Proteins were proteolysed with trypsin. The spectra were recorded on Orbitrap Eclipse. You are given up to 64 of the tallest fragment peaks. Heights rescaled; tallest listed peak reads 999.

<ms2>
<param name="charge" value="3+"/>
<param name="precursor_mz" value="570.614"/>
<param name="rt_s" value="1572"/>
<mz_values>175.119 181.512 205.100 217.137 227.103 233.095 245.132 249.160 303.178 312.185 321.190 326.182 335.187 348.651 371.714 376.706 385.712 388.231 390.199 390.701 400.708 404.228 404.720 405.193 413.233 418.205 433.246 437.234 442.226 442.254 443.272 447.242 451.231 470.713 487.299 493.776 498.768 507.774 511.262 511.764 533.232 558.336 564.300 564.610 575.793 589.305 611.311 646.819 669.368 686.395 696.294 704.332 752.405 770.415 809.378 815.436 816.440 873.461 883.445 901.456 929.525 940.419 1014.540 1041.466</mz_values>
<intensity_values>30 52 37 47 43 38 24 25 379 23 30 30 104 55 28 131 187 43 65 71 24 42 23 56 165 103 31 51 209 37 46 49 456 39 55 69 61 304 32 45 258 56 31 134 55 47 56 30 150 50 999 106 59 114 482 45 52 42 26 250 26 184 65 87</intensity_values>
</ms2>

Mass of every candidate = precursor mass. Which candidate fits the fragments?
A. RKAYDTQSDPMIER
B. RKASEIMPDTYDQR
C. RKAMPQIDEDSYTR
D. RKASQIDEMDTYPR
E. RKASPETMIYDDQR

RKASPETMIYDDQR, choice E. Counting the matched b and y ions gives 1 for A, 7 for B, 1 for C, 2 for D and 23 for E.

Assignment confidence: almost certain, 99%
Matched peaks:
mz,ion
696.294,y5
809.378,y6
451.231,b8++
303.178,y2
507.774,b9++
533.232,y4
901.456,b8
442.226,b8-H2O++
385.712,b7++
940.419,y7
669.368,b6
564.610,prec-H2O+++
376.706,b7-H2O++
770.415,b7
704.332,b12++
335.187,b6++
418.205,y3
1041.466,y8
1014.540,b9
498.768,b9-H2O++
752.405,b7-H2O
405.193,y6++
348.651,y5++
589.305,b10++
217.137,int. MI-CO
443.272,b4
227.103,int. PE
873.461,a8
470.713,y7++
233.095,int. TM
205.100,int. TM-CO
175.119,y1
326.182,b6-H2O++
646.819,b11++
883.445,b8-H2O
245.132,int. MI
Apparently also in the isolation window: RTHQQQLEQAVAAAR (3+), giving y4 388.231, y5 487.299, y6 558.336, y7 686.395, y8 815.436